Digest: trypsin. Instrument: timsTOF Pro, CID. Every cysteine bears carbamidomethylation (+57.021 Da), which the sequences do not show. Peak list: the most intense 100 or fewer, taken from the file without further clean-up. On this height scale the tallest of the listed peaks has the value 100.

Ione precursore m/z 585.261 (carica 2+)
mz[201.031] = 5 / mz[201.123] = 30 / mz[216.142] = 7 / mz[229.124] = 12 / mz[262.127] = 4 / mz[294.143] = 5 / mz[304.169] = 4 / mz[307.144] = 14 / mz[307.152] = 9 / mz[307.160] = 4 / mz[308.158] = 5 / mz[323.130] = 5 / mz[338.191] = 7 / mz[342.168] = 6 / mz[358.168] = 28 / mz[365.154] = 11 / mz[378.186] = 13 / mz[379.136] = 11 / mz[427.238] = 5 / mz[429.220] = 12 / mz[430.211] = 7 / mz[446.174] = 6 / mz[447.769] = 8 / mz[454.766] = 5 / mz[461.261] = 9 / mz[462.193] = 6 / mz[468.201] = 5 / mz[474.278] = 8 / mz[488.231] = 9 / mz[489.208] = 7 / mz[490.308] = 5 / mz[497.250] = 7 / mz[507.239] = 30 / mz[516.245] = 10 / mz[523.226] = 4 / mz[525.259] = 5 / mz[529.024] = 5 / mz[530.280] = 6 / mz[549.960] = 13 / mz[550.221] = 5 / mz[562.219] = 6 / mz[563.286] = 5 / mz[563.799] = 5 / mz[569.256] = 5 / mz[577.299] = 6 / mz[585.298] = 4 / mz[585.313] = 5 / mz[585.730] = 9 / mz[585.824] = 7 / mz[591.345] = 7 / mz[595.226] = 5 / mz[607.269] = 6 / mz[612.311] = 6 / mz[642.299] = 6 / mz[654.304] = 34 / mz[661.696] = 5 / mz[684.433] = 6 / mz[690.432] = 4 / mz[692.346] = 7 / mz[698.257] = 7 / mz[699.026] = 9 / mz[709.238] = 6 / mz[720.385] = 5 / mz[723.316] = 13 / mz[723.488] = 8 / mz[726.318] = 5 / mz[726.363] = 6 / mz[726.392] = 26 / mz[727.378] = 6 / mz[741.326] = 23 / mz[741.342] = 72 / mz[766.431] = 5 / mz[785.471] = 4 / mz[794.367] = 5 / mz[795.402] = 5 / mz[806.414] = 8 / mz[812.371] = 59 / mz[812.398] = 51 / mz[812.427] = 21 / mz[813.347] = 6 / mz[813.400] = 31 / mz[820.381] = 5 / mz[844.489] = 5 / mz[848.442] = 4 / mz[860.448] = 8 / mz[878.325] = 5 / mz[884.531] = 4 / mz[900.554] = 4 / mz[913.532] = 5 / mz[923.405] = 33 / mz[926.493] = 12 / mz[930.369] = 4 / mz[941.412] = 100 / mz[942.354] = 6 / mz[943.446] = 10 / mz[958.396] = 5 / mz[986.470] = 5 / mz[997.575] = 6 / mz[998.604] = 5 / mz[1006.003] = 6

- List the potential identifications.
  #1 DIEASFEACK (confidence 99%)

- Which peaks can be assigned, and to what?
  - 307.14: y2
- 378.19: y3
- 507.24: y4
- 654.30: y5
- 741.33: y6
- 812.37: y7
- 941.41: y8
- 229.12: b2
- 358.17: b3
- 516.25: b5
- 489.21: y4-H2O
- 723.32: y6-H2O
- 794.37: y7-H2O
- 923.41: y8-H2O
- 462.19: y8-H2O^2
- 201.12: a2

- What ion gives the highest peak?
  m/z 941.412: y8, the last 8 residues (EASFEACK), charge 1+.

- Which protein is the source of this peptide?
  Protein PAF1 homolog (VIP2, F4HQA1), residues 350 to 359 (not unique: other genes encoding it, 1).

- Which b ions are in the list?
  b2, b3 and b5.

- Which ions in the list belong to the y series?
  y2, y3, y4, y5, y6, y7 and y8.